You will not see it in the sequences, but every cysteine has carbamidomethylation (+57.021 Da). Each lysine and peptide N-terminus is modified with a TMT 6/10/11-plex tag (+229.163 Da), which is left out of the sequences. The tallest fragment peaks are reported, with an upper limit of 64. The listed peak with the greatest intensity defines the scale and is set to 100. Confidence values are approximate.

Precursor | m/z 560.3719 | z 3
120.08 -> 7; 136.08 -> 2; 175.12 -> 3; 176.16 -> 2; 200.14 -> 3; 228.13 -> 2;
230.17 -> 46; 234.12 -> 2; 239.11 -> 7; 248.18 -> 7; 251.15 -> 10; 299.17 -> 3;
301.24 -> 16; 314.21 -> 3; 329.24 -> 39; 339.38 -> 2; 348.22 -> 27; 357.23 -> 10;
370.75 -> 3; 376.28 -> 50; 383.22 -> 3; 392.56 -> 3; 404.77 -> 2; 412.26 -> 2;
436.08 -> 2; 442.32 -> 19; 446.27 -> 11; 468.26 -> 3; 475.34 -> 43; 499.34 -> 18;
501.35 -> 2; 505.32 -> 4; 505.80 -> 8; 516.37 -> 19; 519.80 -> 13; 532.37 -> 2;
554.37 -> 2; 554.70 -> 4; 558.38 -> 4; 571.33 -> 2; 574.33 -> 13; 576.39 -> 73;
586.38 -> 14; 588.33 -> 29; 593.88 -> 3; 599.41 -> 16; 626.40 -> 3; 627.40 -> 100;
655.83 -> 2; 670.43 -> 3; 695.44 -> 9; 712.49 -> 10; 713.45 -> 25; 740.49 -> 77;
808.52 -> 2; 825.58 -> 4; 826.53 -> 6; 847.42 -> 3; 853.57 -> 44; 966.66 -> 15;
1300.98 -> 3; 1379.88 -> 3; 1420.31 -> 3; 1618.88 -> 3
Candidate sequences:
1. VIGQLLLHTVK (confident, 99%)
Modifications: only the fixed ones | Formula: C73[13C]8H141N17[15N]2O18 | Error: +1.6 ppm | Bonds covered: 10 of 10 | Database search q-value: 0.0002 | Organism: Homo sapiens | Observed mass: 1678.094 Da
Fragment matches: b4 at 627.40 | b5 at 740.49 | y3 at 576.39 | y1 at 376.28 | tag ion at 230.17 | b6 at 853.57 | y2 at 475.34 | b1 at 329.24 | y4-H2O 2+ at 348.22 | y4 at 713.45 | b2 at 442.32 | b3 at 499.34 | a1 at 301.24 | a4 at 599.41 | b7 at 966.66 | int. LH at 251.15 | a5 at 712.49 | y4 2+ at 357.23 | y4-H2O at 695.44 | int. HT at 239.11 | y5 at 826.53 | precursor-H2O 3+ 13C at 554.70 | y3-H2O at 558.38 | a6 at 825.58 | b9-H2O 2+ at 593.88 | int. IGQ at 299.17 | int. IGQL at 412.26 | y5-H2O 2+ at 404.77 | y5-H2O at 808.52 | precursor-H2O 3+ at 554.37

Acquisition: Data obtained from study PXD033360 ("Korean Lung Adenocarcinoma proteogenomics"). Sample from Homo sapiens. Enzyme used for proteolysis: trypsin. Spectra were acquired by HCD fragmentation; the instrument was Q Exactive.